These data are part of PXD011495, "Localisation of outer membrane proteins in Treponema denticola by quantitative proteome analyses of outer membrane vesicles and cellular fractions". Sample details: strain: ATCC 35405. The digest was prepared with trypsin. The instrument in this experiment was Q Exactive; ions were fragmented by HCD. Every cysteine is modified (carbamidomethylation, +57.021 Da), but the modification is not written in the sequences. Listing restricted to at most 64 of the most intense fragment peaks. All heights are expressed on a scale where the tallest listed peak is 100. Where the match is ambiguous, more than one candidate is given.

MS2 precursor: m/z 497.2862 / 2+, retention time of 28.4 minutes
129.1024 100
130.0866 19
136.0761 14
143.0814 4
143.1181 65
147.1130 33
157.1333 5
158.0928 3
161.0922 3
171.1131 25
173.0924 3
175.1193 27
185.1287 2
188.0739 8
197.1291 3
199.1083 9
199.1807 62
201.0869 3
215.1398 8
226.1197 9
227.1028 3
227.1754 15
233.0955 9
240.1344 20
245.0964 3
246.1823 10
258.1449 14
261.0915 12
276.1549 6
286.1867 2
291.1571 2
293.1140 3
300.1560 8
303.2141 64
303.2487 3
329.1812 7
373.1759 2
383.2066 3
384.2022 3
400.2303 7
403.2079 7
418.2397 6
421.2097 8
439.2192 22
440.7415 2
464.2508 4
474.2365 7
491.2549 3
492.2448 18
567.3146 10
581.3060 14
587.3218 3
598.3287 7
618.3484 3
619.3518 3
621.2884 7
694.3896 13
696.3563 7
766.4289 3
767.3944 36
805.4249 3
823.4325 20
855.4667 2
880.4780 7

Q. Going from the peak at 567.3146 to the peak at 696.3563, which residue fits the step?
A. Delta = 129.0417; match: glutamate (E) (residue mass 129.0426).

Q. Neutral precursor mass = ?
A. The value is 992.558 Da, the product of (m/z − 1.00728) and 2.

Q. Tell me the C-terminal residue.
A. Lysine (K)

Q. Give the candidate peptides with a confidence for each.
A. LLAEKYEK (99%)

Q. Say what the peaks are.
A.
y1-H2O 129.1024
y1-NH3 130.0866
immonium Y 136.0761
y1 147.1130
a2 199.1807
b2 227.1754
y2-H2O 258.1449
y2 276.1549
int(AEK) 329.1812
y6²⁺ 384.2022
y3-H2O 421.2097
y3 439.2192
y7²⁺ 440.7415
int(AEKY) 492.2448
y4 567.3146
y5 696.3563
y6 767.3944
y7 880.4780

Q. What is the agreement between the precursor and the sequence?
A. The expected m/z is 497.2844, making the error +3.6 ppm.

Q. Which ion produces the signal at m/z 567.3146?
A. m/z 567.3146 corresponds to y4, i.e. the last 4 residues (KYEK), charge 1+.

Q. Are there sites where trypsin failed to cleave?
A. n = 1; after K5.

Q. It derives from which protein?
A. Transcription elongation factor GreA (greA, Q73J81), residues 153 to 160.